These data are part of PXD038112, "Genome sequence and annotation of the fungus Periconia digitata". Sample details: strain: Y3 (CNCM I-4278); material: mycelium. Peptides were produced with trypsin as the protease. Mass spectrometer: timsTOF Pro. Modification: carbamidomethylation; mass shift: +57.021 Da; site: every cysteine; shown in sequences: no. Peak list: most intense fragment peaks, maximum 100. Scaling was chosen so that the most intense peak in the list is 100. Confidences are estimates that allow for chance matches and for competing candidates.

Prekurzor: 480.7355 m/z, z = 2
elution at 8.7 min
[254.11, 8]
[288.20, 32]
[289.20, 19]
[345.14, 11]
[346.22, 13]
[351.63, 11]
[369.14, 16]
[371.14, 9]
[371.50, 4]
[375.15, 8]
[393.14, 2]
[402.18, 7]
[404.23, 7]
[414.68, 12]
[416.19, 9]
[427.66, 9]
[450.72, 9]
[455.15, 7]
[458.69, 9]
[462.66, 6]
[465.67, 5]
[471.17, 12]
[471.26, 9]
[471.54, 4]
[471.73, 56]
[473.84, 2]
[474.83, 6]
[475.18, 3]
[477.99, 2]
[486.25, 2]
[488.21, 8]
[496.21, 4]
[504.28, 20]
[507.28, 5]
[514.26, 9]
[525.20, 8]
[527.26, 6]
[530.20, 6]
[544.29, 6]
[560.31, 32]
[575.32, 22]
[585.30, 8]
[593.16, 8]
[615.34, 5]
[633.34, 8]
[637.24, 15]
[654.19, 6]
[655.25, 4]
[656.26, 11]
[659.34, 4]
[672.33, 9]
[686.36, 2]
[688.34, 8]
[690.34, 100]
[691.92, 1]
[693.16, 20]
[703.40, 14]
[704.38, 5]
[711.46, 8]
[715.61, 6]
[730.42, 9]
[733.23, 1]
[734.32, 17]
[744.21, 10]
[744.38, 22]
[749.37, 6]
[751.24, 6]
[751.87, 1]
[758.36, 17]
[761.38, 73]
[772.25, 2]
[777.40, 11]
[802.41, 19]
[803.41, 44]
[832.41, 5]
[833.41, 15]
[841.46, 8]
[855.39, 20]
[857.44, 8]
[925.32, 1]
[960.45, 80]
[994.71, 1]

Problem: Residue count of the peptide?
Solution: Residues: 9.

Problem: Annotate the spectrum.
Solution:
ion	m/z
y2	288.20
b4-NH3	369.14
parent-H2O++	471.73
y4	504.28
y5	575.32
b7-NH3	656.26
y6-H2O	672.33
y6	690.34
y7	761.38
y8	832.41

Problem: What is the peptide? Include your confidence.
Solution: QAADATDIR [99%]

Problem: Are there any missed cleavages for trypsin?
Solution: None.